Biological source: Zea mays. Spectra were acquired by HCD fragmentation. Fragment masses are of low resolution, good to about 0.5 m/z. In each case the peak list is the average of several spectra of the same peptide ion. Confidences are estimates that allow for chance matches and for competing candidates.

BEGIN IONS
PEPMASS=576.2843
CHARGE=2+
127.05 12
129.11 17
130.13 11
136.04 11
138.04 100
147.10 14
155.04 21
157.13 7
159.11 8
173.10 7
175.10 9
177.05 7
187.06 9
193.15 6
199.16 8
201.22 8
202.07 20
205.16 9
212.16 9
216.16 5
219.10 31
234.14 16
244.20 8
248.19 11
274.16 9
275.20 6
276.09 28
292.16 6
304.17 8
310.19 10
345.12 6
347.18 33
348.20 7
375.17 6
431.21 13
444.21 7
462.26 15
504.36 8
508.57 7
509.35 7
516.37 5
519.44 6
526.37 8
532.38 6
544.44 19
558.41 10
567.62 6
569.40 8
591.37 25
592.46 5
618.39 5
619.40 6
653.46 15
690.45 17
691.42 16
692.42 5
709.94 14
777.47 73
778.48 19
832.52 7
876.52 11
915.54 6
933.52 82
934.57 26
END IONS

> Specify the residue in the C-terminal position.
It is lysine (K).

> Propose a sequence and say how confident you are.
AM[Oxidation]GVSVEDLSK [99%]

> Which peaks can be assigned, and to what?
y1-H2O at 129.11, y1 at 147.10, b2-H2O at 201.22, y2-H2O at 216.16, b2 at 219.10, y2 at 234.14, a3 at 248.19, b3 at 276.09, y3 at 347.18, b4 at 375.17, y4 or b5 at 462.26, y5 at 591.37, y5 M+1 at 592.46, y6 at 690.45, y7 at 777.47, y7 M+1 at 778.48, y8 at 876.52, y9-H2O at 915.54, y9 at 933.52, y9 M+1 at 934.57

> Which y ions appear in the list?
y1, y2, y3, y5, y6, y7, y8 and y9.